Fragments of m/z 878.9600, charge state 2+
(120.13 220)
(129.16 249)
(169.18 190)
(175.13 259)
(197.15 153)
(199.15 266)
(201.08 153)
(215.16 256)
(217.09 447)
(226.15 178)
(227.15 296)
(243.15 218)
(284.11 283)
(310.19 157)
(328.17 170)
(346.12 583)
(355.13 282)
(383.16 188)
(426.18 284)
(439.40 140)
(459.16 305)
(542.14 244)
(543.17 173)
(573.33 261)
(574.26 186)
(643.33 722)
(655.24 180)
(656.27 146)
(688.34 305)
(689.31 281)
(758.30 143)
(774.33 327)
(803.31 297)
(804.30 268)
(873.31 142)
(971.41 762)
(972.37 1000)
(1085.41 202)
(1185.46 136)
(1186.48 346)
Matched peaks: y1 175.13, y4 573.33, y5 688.34, y6 803.31, y8 971.41, y10 1185.46, b2 217.09, b3 346.12, b4 459.16, b2-H2O 199.15, b3-H2O 328.17, b6-H2O 655.24
Candidate sequences:
#1 SEELLTLPAN[Deamidated]DVLWR	0.90
Modified residues: deamidation on N10
Monoisotopic mass: 1755.9043 Da
Error: +0.6 ppm
Share of listed intensity explained: 35%
Backbone bonds with an ion: 9 of 14
Neutral mass: 1755.905 Da

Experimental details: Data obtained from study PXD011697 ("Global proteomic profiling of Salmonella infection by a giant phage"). The sample material stems from Salmonella phage SPN3US. The sample: material: cells; medium: M9CA medium with glucose. Protein digestion was performed with trypsin. Recorded on Orbitrap Fusion Lumos. Fragment masses are of low resolution, good to about 0.5 m/z.